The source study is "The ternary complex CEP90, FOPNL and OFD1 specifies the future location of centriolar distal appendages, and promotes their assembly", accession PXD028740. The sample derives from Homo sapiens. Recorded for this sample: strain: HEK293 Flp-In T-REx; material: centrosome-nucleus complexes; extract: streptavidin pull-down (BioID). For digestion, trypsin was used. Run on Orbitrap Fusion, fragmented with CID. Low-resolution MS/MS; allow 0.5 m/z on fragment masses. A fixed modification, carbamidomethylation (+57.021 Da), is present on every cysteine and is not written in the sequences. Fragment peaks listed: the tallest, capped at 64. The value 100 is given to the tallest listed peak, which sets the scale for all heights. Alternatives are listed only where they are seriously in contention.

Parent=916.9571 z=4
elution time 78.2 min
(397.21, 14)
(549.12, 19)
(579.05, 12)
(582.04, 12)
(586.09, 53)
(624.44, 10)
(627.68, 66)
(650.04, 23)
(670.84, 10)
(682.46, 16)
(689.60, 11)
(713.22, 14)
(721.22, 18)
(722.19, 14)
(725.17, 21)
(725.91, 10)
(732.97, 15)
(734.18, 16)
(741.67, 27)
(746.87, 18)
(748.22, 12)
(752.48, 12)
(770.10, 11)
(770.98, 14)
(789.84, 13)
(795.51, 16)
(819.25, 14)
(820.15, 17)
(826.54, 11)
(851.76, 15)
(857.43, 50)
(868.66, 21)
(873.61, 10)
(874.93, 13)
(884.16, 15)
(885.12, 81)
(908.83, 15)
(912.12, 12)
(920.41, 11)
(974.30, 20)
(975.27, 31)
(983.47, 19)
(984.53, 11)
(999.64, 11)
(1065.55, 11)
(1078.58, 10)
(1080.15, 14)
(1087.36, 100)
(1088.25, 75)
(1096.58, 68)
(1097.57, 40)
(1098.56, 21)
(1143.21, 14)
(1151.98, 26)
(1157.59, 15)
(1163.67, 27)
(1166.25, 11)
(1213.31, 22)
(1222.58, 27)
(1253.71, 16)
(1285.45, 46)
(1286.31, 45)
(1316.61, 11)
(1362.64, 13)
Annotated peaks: y(5) = 624.44; y(7) = 752.48; y(11)(2+) = 579.05; y(12) = 1253.71; y(12)(2+) = 627.68; y(16)(2+) = 820.15; y(17)(2+) = 868.66; y(20)(2+) = 974.30; y(22)(2+) = 1087.36; y(23)(2+) = 1151.98; y(26)(2+) = 1285.45; y(26)(3+) = 857.43; b(10) = 983.47; b(11) = 1096.58; b(15)(2+) = 746.87; b(16)(2+) = 795.51; b(18)(2+) = 908.83; b(14)(2+) or b(7) = 682.46; b(10) 13C = 984.53; b(11) 13C = 1097.57
Peptide: SPSHSGEPFGLPGLEPEPGGPQAGEPPPPLAGDKPHK
Certainty: probable
Precursor mass error: +1.0 ppm | Intensity explained: 41% | Cleavages seen: 13 of 36 | Source protein: Zinc finger protein 48 (ZNF48, Q96MX3) | Measured neutral mass: 3663.799 Da